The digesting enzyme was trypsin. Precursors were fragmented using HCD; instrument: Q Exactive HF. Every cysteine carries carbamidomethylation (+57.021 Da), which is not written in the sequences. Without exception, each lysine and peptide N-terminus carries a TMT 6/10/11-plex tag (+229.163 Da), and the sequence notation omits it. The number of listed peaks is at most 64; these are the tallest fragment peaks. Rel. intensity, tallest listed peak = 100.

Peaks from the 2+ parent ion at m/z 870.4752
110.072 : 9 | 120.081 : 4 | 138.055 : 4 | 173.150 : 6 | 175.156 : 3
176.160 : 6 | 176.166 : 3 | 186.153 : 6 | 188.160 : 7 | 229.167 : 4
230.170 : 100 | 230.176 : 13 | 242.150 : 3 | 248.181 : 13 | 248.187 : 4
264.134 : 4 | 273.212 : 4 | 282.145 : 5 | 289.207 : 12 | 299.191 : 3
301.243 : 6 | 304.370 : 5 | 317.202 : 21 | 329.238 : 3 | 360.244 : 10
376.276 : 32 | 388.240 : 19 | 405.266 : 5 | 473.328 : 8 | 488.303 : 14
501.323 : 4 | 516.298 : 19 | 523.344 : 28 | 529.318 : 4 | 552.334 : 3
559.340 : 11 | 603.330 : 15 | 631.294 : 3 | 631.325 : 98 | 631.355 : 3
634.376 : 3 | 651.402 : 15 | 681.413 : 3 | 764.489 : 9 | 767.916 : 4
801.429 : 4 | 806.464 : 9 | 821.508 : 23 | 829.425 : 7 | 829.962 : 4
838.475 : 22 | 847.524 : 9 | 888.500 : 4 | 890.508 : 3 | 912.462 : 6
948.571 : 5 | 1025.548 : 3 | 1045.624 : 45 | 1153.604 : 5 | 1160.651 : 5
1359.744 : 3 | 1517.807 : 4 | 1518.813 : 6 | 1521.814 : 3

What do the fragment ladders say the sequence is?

The precursor's neutral mass is 1738.936 Da, given m/z 870.4752 and charge 2+.

Reading the y ions from the C-terminus, with water plus a proton (19.018) as the start:
y1 376.276: +357.258 = K(+229.16)
y2 523.344: +147.068 = F
y3 651.402: +128.058 = Q
y4 764.489: +113.087 = L/I
Between the last y ion and the whole peptide (MH+): 975.45 = an unresolved gap

Series: b; read from: N-terminus; start: a proton (1.007):
b1 317.202: +316.195 = S with the terminal +229.16
b2 388.240: +71.038 = A
b3 516.298: +128.058 = Q
b4 631.325: +115.027 = D
b6 829.425: +198.100 = possibly P + T

Joining the ladders at b 829.425 and y 764.489: 147.04 = M(+15.99)

Sequence with mass gaps: SAQD[198.100]M(ox)LQFK. Mass does not tell L from I, so L stands for either.

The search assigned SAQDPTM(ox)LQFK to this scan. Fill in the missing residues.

The gap of 198.100 is PT, calculated 198.100.
Peptide mass: 1738.933 Da (calculated).

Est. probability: 0.99
What each peak is: tag ion = 230.17 | b4 = 631.33 | y7-CH4SO = 1045.62 | y1 = 376.28 | y2 = 523.34 | parent-CH4SO++ = 838.48 | b1 = 317.20 | b3 = 516.30 | b2 = 388.24 | a4 = 603.33 | y3 = 651.40 | a3 = 488.30 | a1 = 289.21 | a2 = 360.24 | y5-CH4SO = 847.52 | y4 = 764.49 | b6 = 829.43 | b7-CH4SO = 912.46 | y8-CH4SO = 1160.65 | y6-CH4SO = 948.57 | b9-CH4SO = 1153.60 | a6 = 801.43 | Imm-F = 120.08 | y3-NH3 = 634.38 | b8-CH4SO = 1025.55 | y10-CH4SO = 1359.74